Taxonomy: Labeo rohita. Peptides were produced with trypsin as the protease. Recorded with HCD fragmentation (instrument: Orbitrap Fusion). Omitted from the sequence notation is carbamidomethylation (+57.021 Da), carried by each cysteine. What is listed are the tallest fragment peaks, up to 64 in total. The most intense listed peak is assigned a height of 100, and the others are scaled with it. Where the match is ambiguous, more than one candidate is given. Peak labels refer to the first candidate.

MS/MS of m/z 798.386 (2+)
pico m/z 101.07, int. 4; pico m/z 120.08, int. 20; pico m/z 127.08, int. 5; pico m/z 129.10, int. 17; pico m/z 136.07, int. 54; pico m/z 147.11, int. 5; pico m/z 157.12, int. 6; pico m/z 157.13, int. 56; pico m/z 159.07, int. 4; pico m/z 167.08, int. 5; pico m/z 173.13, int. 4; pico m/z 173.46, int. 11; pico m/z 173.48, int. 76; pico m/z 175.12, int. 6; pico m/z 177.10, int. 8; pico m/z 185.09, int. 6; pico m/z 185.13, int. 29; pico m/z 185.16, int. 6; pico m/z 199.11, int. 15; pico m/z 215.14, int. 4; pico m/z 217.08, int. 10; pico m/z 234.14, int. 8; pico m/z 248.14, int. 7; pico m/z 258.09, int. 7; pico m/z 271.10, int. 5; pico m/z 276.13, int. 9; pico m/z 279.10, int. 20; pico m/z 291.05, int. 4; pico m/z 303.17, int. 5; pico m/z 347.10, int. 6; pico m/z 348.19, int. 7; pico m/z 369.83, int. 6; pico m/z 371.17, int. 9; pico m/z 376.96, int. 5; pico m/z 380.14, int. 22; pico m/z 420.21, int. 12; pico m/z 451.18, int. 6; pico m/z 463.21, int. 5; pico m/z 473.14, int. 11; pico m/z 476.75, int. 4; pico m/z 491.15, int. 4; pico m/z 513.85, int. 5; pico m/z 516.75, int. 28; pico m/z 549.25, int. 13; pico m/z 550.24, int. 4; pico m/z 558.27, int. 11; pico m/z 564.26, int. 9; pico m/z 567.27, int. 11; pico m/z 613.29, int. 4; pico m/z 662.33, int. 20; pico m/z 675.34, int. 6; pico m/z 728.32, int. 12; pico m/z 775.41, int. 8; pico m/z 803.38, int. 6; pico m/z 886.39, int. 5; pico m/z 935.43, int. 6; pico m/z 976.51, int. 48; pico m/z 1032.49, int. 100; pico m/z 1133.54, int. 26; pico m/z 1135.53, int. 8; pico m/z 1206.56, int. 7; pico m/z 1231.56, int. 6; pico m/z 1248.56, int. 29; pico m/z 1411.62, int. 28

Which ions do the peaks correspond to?
y1 147.11, y2 234.14, y4 420.21, y5 549.25, y6 662.33, y7 775.41, y8 935.43, y9 1032.49, y9 2+ 516.75, y10 1133.54, y10 2+ 567.27, y11 1248.56, y12 1411.62, b2 185.13, b3 348.19, b4 463.21, b5 564.26, y1-H2O 129.10, y10-H2O 2+ 558.27, y11-NH3 1231.56, a2 157.13, int(AS) 159.07, int(TP) 199.11, int(DT) 217.08, int(PC) 258.09, int(YD) 279.10, int(PCI) 371.17, int(YDT) 380.14, int(PCILE) 613.29, int(PCILED) 728.32, imm Y 136.07

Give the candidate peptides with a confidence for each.
AIYDTPCILEDASK
Conf.: confident
Close rivals: none

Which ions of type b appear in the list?
b2, b3, b4 and b5.

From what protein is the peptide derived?
26S proteasome non-ATPase regulatory subunit 12 (ROHU_021866, A0A498MYH7), residues 228 to 241.

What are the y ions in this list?
y1, y2, y4, y5, y6, y7, y8, y9, y10, y11 and y12.